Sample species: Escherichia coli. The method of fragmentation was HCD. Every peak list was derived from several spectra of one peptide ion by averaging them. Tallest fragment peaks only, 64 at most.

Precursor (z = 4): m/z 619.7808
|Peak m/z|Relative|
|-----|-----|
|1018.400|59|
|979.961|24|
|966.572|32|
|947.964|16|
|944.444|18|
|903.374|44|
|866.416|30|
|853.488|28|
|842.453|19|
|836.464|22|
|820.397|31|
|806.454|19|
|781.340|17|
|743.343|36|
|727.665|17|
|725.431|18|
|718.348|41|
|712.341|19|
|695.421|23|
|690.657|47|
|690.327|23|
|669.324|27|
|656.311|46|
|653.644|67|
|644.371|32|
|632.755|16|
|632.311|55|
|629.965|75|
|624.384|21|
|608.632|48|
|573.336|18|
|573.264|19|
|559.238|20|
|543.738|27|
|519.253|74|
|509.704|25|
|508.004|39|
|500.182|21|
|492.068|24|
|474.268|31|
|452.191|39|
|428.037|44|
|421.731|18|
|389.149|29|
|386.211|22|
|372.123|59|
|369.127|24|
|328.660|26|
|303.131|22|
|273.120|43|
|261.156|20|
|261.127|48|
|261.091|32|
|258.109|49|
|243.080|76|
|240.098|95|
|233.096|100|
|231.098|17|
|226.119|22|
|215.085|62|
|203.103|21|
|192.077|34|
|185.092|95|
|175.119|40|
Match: EMEQAGLRPSLM(ox)VDC(cam)SHGNSNK
How sure: secure
Next best: none close
Modifications: oxidation on M12 and carbamidomethylation on C15
Intensity explained: 42%
Bonds covered: 13 of 21
From protein: Phospho-2-dehydro-3-deoxyheptonate aldolase, Tyr-sensitive (aroF, P00888)
Position in protein: 253-274
Peak identities: {"261.156": "y2", "519.253": "y5", "656.311": "y6", "328.660": "y6++", "743.343": "y7", "903.374": "y8", "452.191": "y8++", "1018.400": "y9", "509.704": "y9++", "559.238": "y10++", "632.755": "y11++", "781.340": "y14++", "573.264": "y15+++", "944.444": "y17++", "629.965": "y17+++", "979.961": "y18++", "653.644": "y18+++", "261.091": "b2", "947.964": "y18-CH4SO++", "243.080": "b2-H2O", "372.123": "b3-H2O", "500.182": "b4-H2O", "233.096": "a2", "389.149": "internal MEQ"}